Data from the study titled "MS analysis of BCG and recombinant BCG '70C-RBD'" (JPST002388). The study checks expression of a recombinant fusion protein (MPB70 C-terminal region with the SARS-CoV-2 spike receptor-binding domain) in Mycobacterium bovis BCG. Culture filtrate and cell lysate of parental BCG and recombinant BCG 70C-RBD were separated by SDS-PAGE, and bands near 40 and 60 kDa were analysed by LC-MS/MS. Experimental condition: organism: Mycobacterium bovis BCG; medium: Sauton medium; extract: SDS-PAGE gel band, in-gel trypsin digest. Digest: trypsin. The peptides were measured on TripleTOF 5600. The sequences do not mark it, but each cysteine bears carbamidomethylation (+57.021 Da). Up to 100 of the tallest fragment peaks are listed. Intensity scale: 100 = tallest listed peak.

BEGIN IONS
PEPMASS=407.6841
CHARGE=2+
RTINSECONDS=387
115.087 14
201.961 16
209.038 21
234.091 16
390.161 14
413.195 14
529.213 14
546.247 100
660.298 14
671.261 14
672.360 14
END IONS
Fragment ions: y5 (546.247) | y6 +N (660.298) | y5-NH3 (529.213)
Possible peptides:
1. GPNPGCGR [highly likely, 90%]
Precursor mass error: -1.9 ppm
Explained intensity: 51%
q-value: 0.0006
Measured neutral mass: 813.354 Da